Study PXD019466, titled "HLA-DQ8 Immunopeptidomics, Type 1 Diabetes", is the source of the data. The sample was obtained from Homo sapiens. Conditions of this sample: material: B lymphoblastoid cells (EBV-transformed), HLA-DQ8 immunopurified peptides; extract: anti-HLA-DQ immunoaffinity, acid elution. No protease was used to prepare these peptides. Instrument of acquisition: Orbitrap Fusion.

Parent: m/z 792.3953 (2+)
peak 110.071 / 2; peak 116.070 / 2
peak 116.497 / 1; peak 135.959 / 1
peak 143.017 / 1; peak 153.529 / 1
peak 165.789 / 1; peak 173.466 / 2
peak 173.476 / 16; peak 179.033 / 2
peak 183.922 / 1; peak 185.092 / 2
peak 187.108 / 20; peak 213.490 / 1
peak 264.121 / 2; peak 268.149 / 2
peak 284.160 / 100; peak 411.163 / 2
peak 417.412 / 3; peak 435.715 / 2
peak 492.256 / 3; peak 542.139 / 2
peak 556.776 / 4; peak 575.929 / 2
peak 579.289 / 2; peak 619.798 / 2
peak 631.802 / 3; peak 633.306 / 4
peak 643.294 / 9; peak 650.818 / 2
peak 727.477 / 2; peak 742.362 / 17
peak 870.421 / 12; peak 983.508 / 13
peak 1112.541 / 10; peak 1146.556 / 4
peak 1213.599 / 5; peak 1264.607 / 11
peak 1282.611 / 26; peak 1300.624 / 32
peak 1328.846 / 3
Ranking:
#1 GPHDVHVQIETSPPA (0.99)
Modified residues: none; Elemental formula: C69H106N20O23; Theoretical neutral mass: 1582.7740 Da; Error: +1.3 ppm; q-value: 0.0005; Observed mass: 1582.776 Da; Residues the ladder does not order: G1-H6, P14-A15
Peak identities: {"110.07": "Imm-H", "185.09": "internal SP", "187.11": "y2", "284.16": "y3", "435.72": "b8²⁺", "492.26": "b9²⁺", "556.78": "b10²⁺", "643.29": "b6", "650.82": "b12²⁺", "742.36": "b7", "870.42": "b8", "983.51": "b9", "1112.54": "b10", "1213.60": "b11", "1282.61": "b12-H2O", "1300.62": "b12"}